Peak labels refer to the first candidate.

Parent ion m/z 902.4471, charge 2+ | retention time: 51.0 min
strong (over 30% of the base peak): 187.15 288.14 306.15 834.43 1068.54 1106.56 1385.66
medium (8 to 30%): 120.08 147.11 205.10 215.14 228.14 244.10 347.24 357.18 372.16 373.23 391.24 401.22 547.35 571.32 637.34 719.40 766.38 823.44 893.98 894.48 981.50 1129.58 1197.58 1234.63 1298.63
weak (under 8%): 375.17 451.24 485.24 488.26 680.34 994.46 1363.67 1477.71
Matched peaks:
306.15	b3
1385.66	y13
834.43	y8
288.14	b3-H2O
1068.54	y10
187.15	internal TI-CO
215.14	internal TI
1298.63	y12
981.50	y9
719.40	y7
1197.58	y11
120.08	immonium F
401.22	b4-H2O
547.35	y5
205.10	b2
347.24	y3
147.11	y1
488.26	b5-H2O
Possible peptides:
1. FGTISTESFN(deam)GDSLTVK - 99%
PTMs: deamidation on N10
Elemental formula: C79H122N18O30
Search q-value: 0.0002
Protein match: DUF4097 domain-containing protein (CKN69_02185, A0A7Z8D0L7)
Taxon: Carnobacterium divergens
Measured neutral mass: 1802.880 Da

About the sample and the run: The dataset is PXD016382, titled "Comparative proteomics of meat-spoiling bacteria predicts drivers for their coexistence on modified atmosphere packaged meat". Sample details: material: bacterial cells; medium: meat simulation medium; time: exponential growth phase. Protease for the digest: trypsin. Peptides were fragmented with HCD and the spectra were recorded on Q Exactive HF-X.